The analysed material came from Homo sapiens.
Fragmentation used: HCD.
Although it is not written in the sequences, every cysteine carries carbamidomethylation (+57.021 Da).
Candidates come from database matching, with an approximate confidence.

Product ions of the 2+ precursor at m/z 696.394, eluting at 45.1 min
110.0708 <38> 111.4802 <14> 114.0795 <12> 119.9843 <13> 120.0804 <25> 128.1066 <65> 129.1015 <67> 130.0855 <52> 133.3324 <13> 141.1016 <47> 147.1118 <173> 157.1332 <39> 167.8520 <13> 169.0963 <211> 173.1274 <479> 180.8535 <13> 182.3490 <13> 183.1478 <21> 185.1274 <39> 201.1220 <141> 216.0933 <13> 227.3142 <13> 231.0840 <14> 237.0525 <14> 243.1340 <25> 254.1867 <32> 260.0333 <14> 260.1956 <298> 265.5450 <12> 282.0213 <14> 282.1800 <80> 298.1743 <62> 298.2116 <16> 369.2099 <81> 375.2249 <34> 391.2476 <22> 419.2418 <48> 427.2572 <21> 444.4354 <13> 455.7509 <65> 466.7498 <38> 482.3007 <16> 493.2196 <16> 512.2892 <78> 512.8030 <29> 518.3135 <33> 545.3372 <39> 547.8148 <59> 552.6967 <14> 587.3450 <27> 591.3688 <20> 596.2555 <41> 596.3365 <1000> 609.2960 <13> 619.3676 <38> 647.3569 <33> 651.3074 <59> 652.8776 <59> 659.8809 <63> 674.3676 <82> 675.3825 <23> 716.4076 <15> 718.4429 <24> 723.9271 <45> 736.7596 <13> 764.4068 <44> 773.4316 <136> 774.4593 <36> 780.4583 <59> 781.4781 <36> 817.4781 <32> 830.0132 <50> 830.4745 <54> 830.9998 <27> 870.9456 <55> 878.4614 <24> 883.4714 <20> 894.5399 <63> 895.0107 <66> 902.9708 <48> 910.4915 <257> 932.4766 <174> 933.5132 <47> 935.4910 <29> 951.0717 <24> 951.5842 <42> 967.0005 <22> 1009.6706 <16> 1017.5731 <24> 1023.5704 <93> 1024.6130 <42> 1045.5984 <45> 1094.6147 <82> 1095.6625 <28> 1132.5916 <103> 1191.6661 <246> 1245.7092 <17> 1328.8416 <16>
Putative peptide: SLPAIHVEGLDIK
Certainty: firm
Runners-up: none
PTMs: none
Calculated mass: 1390.7820 Da
Share of listed intensity explained: 66%
Backbone bonds with an ion: 10 of 12
Species: Homo sapiens
Residues the ladder does not order: E8-L10
Peak annotations:
110.0708  imm(H)
129.1015  y1-H2O
130.0855  y1-NH3
141.1016  PA-CO internal
147.1118  y1
157.1332  AI-CO internal
169.0963  PA internal
173.1274  a2
185.1274  AI internal
201.1220  b2
260.1956  y2
282.1800  LPA internal
298.1743  b3
369.2099  b4
375.2249  y3
455.7509  y8^2
482.3007  b5
512.2892  y9^2
547.8148  y10^2
596.3365  y11^2
652.8776  y12^2
674.3676  y6
773.4316  y7
910.4915  y8
1017.5731  b10
1023.5704  y9
1094.6147  y10
1132.5916  b11
1191.6661  y11